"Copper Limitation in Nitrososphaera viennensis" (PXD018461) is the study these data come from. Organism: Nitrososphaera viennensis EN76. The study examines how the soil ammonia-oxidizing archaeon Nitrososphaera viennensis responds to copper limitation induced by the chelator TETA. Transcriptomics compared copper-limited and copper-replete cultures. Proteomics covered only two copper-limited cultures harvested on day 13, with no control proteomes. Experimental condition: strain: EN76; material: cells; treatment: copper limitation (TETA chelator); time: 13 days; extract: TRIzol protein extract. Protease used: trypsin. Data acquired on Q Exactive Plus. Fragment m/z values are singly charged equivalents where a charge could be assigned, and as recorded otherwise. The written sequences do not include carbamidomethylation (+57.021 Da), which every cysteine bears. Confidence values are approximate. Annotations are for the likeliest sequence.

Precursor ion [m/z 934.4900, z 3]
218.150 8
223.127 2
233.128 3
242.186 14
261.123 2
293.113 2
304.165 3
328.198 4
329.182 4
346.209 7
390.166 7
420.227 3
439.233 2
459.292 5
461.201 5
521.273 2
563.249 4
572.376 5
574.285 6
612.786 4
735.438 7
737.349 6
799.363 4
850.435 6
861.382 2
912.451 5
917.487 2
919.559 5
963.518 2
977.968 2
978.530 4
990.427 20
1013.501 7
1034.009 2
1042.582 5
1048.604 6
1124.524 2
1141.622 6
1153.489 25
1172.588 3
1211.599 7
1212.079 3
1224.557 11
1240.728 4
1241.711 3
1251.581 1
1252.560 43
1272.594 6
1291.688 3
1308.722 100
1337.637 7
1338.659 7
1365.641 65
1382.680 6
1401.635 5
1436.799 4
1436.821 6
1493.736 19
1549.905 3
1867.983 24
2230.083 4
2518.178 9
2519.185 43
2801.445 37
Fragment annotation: y11 = 1308.722 | b12 = 1365.641 | b11 = 1252.560 | prec = 2801.445 | b10 = 1153.489 | b9 = 990.427 | b13 = 1493.736 | internal-LK = 242.186 | a11 = 1224.557 | y2 = 218.150 | y6 = 735.438 | internal-PYE = 390.166 | y3 = 346.209 | internal-PYEAL = 574.285 | y9 = 1048.604 | y12 = 1436.821 | internal-PYEALY = 737.349 | y4 = 459.292 | internal-PYEA = 461.201 | y8 = 919.559 | y5 = 572.376 | y3-H2O = 328.198 | b19 = 2230.083 | y3-NH3 = 329.182 | y13 = 1549.905 | internal-PY-CO = 233.128 | y11-NH3 = 1291.688 | internal-PY = 261.123 | b8 = 861.382 | internal-EY = 293.113 | b18++ = 1034.009
Possible sequences:
  GFGEREGQEYVLKPYEALYLLQAK | 99%
Monoisotopic mass: 2800.4436 Da
Precursor mass error: +1.6 ppm
Intensity explained: 69%
Cleavages seen: 13 of 23
Neutral mass: 2800.448 Da
Stretches of unproven order: G1-Q8, P14-Y15, A17-L18, A23-K24